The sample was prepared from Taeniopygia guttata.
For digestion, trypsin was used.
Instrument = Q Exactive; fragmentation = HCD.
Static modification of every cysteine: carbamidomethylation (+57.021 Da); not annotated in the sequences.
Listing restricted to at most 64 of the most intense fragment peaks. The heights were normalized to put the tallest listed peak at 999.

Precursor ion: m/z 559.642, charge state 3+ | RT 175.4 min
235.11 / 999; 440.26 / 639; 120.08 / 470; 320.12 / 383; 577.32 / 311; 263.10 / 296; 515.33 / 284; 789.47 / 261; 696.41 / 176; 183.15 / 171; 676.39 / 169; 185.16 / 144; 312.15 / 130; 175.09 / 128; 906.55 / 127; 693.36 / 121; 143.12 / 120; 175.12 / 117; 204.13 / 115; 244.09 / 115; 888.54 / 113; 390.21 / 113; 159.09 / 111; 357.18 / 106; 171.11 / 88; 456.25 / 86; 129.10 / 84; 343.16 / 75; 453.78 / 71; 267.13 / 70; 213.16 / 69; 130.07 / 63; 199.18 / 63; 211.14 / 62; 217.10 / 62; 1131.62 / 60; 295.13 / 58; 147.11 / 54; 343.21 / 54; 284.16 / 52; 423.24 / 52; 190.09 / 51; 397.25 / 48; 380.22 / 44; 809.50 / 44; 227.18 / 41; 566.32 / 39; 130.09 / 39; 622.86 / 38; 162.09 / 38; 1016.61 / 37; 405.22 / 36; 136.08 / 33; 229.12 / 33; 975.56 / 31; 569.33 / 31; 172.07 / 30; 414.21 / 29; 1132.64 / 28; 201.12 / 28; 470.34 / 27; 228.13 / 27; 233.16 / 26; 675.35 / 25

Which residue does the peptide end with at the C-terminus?
It is arginine (R).

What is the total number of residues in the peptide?
15 residues long.

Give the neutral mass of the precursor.
Take the m/z, subtract 1.00728, multiply what remains by 3, and you get 1675.904 Da.

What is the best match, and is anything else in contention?
DFGLLDQVLVHPPAR
Confidence: 99%

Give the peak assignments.
a2 235.11; y4 440.26; imm. F 120.08; b3 320.12; y5 577.32; b2 263.10; y7 789.47; y6 676.39; internal VL-CO 185.16; internal GL-CO 143.12; y1 175.12; internal DQ 244.09; y8 888.54; internal LDQ 357.18; internal GL 171.11; internal LDQV 456.25; internal DQV 343.16; internal VL 213.16; internal LL-CO 199.18; y10 1131.62; y3 343.21; y4-NH3 423.24; internal LL 227.18; y10++ 566.32; y11++ 622.86; y9 1016.61; internal LD 229.12; internal LD-CO 201.12; internal QV 228.13

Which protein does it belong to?
ATP-dependent Clp protease proteolytic subunit (A0A674GRR2), residues 303 to 317 (other genes whose proteins hold it: 1).

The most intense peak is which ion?
Assignment for m/z 235.11: a2, i.e. the first 2 residues (DF), charge 1+, minus CO.

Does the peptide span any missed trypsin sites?
None present.

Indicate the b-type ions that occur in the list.
b2 and b3.